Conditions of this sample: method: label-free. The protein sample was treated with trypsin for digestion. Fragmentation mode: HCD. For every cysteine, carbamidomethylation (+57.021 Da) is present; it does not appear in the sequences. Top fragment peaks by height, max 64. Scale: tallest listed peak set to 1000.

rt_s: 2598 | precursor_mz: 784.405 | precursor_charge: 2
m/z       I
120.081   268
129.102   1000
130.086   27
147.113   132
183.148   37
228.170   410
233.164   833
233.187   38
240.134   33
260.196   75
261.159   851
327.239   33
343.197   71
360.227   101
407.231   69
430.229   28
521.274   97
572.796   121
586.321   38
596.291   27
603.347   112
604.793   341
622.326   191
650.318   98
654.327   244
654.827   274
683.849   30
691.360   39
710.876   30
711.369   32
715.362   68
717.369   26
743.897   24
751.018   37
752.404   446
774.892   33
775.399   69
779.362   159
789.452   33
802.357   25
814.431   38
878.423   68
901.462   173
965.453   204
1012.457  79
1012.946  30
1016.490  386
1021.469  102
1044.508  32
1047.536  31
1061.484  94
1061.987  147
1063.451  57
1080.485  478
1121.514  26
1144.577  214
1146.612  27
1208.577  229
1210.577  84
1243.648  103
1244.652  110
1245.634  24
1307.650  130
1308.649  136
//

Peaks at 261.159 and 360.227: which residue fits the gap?
Gap 99.068: valine (V), residue mass 99.068.

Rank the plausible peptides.
FIVKDSVEENM(+15.99)LK (confidence 99%)

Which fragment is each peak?
147.113 y1+
260.196 y2+
407.231 y3+
521.274 y4+
650.318 y5+
779.362 y6+
878.423 y7+
965.453 y8+
1080.485 y9+
1208.577 y10+
604.793 y10++
1307.650 y11+
654.327 y11++
710.876 y12++
261.159 b2+
360.227 b3+
603.347 b5+
789.452 b7+
1047.536 b9+
129.102 y1-H2O+
130.086 y1-NH3+
715.362 y6-CH4SO+
814.431 y7-CH4SO+
1016.490 y9-CH4SO+
1063.451 y9-NH3+
1144.577 y10-CH4SO+
572.796 y10-CH4SO++
1243.648 y11-CH4SO+
622.326 y11-CH4SO++
586.321 b5-NH3+
901.462 b8-NH3+
233.164 a2+
752.404 parent-CH4SO++
775.399 parent-H2O++
228.170 internal VK
343.197 internal VKD
430.229 internal VKDS
120.081 imm. F
654.827 y11++ 13C
1244.652 y11-CH4SO+ 13C
1308.649 y11+ 13C

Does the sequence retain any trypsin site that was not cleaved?
The enzyme failed to cut after K4, giving a count of 1.

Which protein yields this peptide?
Helicase-like transcription factor (HLTF, Q14527), residues 960 to 972.

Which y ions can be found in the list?
y1, y2, y3, y4, y5, y6, y7, y8, y9, y10, y11 and y12.

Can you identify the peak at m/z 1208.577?
The m/z 1208.577 peak is y10+, meaning the last 10 residues (KDSVEENMLK), charge 1+.